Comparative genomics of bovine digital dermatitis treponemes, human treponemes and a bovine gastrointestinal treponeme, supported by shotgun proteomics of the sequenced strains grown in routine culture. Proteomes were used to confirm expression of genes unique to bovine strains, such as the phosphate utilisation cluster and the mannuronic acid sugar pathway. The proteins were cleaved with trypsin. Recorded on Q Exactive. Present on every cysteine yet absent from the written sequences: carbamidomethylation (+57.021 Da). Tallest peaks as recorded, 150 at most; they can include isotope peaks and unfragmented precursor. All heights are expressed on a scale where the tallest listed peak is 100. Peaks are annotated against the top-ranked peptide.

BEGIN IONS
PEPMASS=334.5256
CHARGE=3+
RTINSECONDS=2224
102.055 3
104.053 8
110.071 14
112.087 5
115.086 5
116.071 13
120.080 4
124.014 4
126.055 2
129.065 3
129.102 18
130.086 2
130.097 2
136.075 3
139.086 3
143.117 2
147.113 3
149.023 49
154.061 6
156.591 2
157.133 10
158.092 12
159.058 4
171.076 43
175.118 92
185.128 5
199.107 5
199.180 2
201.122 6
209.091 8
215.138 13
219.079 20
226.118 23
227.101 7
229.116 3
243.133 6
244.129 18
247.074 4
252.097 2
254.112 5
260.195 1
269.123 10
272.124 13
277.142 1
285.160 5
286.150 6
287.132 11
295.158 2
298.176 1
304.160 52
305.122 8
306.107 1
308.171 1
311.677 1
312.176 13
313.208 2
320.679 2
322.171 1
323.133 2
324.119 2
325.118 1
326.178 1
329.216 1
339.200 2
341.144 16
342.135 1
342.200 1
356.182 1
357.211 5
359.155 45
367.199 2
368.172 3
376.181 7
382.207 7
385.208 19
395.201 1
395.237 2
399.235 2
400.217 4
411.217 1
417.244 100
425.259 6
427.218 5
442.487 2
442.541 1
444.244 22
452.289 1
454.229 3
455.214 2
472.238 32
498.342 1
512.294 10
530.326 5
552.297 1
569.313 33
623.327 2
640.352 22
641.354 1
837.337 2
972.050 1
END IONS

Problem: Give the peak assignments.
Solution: E immonium (102.055), R-NH3 immonium (112.087), y_1-NH3 (158.092), b_3-H2O 2+ (171.076), y_1 (175.118), int. DI-CO (201.122), int. LE-CO (215.138), b_2-H2O (226.118), b_2-NH3 (227.101), int. DI (229.116), int. LE (243.133), b_2 (244.129), y_2-H2O (286.150), y_2-NH3 (287.132), y_2 (304.160), b_3-H2O (341.144), int. DIL (342.200), int. KDI (357.211), b_3 (359.155), y_3-H2O (399.235), y_3-NH3 (400.217), y_3 (417.244), a_4 (444.244), b_4-H2O (454.229), b_4-NH3 (455.214), b_4 (472.238), y_4 (530.326)

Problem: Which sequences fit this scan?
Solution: DKDILLER
Confidence: 99%
Other contenders: none
Likely also present: DMLAGSLHR, 3+, precursor 333.84. Ions: b_2 (247.074), y_2 (312.176), y_3 (425.259), y_4 (512.294), y_5 (569.313), y_6 (640.352)